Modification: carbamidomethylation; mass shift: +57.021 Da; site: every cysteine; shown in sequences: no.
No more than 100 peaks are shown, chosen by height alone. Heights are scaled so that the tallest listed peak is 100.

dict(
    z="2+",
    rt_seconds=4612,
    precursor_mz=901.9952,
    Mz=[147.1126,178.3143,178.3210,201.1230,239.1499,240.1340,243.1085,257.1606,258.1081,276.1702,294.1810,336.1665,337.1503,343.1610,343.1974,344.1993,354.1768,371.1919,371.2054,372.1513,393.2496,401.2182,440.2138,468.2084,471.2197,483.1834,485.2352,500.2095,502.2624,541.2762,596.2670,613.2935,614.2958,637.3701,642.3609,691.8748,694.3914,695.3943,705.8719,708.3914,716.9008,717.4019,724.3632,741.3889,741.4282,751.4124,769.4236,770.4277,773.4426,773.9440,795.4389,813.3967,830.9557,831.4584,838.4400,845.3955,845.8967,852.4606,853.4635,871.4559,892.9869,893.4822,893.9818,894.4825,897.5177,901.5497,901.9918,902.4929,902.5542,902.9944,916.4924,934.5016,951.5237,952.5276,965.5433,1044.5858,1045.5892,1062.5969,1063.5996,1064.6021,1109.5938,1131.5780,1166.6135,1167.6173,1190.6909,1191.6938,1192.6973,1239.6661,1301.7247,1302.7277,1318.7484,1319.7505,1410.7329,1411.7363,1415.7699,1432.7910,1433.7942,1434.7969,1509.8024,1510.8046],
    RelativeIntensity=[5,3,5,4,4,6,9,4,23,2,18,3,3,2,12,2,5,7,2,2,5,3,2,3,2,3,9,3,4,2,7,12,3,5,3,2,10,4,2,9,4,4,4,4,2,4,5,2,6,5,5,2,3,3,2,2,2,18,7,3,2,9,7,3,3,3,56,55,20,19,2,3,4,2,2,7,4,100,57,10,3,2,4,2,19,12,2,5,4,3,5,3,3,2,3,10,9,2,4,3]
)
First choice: AADINQKPIGTGPFVFK (confidence 90%) or AADLNQKPIGTGPFVFK (confidence 10%)
Elemental formula: C84H131N21O23
Error: +1.8 ppm
Explained intensity: 86%
Cleavages seen: 14 of 16
Observed mass: 1801.976 Da
Residues the ladder does not order: P13-F14
Ions assigned for the first candidate: y10 at 1062.60, y10 13C at 1063.60, precursor++ at 901.99, precursor++ 13C at 902.49, b3 at 258.11, precursor++ 13C2 at 902.99, y11 at 1190.69, y8 at 852.46, y2 at 294.18, b6 at 613.29, y11 13C at 1191.69, a4 at 343.20, y10 13C2 at 1064.60, y6 at 694.39, y13 at 1432.79, NQ internal at 243.11, y13 13C at 1433.79, y13-NH3++ at 708.39, b5 at 485.24, precursor-NH3++ at 893.48, y8 13C at 853.46, precursor-NH3++ 13C at 893.98, b4 at 371.19, y10-H2O at 1044.59, b6-NH3 at 596.27, y14++ at 773.44, y1 at 147.11, y5 at 637.37, y14++ 13C at 773.94, y12 at 1318.75, y7 at 795.44, y3 at 393.25, y13++ at 716.90, b9 at 951.52, y13++ 13C at 717.40, b15 at 1509.80, QK internal at 257.16, y12-NH3 at 1301.72, b12 at 1166.61, b7-NH3 at 724.36, y6 13C at 695.39, y10-H2O 13C at 1045.59, b7 at 741.39, b5-NH3 at 468.21, b15 13C at 1510.80, y12 13C at 1319.75, GPFV internal at 401.22, precursor-NH3++ 13C2 at 894.48, b9-NH3 at 934.50, b6 13C at 614.30, y13-NH3 at 1415.77, b14 at 1410.73, y15++ at 830.96, b11 at 1109.59, y12-NH3 13C at 1302.73, y15++ 13C at 831.46, DIN internal at 343.16, y11 13C2 at 1192.70, NQK internal at 371.21, y2-H2O at 276.17, y9 at 965.54, DINQ internal at 471.22, y13 13C2 at 1434.80, PFV internal at 344.20, b14 13C at 1411.74, b14++ at 705.87, b8 at 838.44, precursor-H2O++ at 892.99, b9 13C at 952.53, b12 13C at 1167.62

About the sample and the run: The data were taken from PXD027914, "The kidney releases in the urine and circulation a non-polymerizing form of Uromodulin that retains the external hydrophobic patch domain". Experimental condition: organism: Homo sapiens; method: Orbitrap Fusion Lumos, trypsin digest, EThcD. Proteins were subjected to digestion with trypsin. Ion dissociation was performed by HCD.